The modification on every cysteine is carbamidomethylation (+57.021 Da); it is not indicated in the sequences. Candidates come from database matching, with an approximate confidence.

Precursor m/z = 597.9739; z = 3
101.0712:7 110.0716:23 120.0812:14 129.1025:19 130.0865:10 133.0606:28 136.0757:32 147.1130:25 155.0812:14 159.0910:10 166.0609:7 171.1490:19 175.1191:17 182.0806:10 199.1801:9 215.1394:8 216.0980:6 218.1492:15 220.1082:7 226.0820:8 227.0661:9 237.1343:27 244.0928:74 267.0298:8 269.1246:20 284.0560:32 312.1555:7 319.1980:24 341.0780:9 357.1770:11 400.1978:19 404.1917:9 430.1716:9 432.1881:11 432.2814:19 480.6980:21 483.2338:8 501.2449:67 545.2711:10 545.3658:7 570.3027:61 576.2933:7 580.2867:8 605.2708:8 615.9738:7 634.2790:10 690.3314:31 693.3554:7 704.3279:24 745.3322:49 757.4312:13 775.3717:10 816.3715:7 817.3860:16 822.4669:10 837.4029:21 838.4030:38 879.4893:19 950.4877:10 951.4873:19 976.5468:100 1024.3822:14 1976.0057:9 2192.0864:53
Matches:
#1 VHYTPM(+15.99)APGNYIITAK [0.99]
Mods: oxidation on M6 | Precursor mass error: -1.5 ppm | Backbone bonds with an ion: 12 of 15 | Taxon: Danio rerio | Precursor neutral mass: 1790.900 Da
Fragment matches: 147.1130 is y1, 218.1492 is y2, 319.1980 is y3, 432.2814 is y4, 545.3658 is y5, 822.4669 is y7, 879.4893 is y8, 976.5468 is y9, 237.1343 is b2, 400.1978 is b3, 501.2449 is b4, 745.3322 is b6, 816.3715 is b7, 129.1025 is y1-18, 130.0865 is y1-17, 838.4030 is y15-17^2+, 483.2338 is b4-18, 580.2867 is b5-18, 155.0812 is int(PG), 215.1394 is int(IT), 269.1246 is int(PGN), 432.1881 is int(PGNY), 545.2711 is int(PGNYI), 110.0716 is imm(H), 136.0757 is imm(Y)

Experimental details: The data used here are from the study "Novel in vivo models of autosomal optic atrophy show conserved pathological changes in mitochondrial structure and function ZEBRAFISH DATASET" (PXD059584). The specimen is from Danio rerio. Conditions of this sample: material: larval heads. Enzyme used for proteolysis: trypsin. MS used: Q Exactive. The peak lists were processed by MaxQuant, which moves fragments of known charge to their 1+ m/z.